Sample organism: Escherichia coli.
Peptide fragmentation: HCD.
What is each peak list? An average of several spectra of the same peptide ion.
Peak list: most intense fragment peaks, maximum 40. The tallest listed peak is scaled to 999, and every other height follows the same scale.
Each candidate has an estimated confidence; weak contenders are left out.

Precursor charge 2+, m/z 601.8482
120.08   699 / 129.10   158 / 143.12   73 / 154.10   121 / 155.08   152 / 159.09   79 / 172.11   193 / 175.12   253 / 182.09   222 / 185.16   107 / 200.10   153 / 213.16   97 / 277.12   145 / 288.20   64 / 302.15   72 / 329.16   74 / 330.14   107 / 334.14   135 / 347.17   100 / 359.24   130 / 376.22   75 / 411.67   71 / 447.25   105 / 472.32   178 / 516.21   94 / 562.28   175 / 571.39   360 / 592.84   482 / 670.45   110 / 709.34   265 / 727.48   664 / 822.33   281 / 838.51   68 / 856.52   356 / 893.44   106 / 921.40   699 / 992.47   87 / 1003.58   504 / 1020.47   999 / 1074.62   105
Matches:
1. QAFEGVVIAIR (confidence 99%)
Share of listed intensity explained: 61% | From protein: Large ribosomal subunit protein bL19 (rplS, P0A7K6) | Order taken from the database: none
Fragment annotation:
120.08   699 "imm. F" / 129.10   158 "?" / 143.12   73 "?" / 154.10   121 "?" / 155.08   152 "?" / 159.09   79 "?" / 172.11   193 "a2" / 175.12   253 "y1" / 182.09   222 "b2-H2O" / 185.16   107 "int VI-CO" / 200.10   153 "b2" / 213.16   97 "int VI" / 277.12   145 "int FE" / 288.20   64 "y2" / 302.15   72 "?" / 329.16   74 "b3-H2O" / 330.14   107 "b3-NH3" / 334.14   135 "int FEG" / 347.17   100 "b3" / 359.24   130 "y3" / 376.22   75 "?" / 411.67   71 "?" / 447.25   105 "?" / 472.32   178 "y4" / 516.21   94 "b5-NH3" / 562.28   175 "?" / 571.39   360 "y5" / 592.84   482 "prec-H2O^2" / 670.45   110 "y6" / 709.34   265 "?" / 727.48   664 "y7" / 822.33   281 "?" / 838.51   68 "y8-H2O" / 856.52   356 "y8" / 893.44   106 "?" / 921.40   699 "?" / 992.47   87 "?" / 1003.58   504 "y9" / 1020.47   999 "?" / 1074.62   105 "y10"